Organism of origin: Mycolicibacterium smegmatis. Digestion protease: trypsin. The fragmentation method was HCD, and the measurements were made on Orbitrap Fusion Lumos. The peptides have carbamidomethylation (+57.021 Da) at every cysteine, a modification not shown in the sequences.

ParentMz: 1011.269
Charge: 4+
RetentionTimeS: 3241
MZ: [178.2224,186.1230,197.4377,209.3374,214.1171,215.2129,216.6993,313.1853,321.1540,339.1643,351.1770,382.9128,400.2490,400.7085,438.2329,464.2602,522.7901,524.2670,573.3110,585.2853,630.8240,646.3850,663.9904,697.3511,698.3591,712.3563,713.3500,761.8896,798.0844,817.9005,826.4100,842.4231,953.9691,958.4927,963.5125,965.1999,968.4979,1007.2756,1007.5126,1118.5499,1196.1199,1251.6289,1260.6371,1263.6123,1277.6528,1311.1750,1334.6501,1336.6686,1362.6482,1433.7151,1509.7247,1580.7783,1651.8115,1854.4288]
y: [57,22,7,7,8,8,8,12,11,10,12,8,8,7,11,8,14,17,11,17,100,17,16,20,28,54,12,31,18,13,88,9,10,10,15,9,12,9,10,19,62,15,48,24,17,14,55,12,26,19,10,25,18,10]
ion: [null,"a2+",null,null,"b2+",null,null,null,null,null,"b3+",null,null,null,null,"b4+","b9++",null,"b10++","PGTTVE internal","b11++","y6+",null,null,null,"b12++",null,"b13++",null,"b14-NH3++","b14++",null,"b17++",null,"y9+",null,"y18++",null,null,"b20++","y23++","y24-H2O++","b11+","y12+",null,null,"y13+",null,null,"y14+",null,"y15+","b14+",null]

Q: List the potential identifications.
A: NVHLRAPQQTDYVEPGTTVELLFVAANDSTEGSNKLK 99%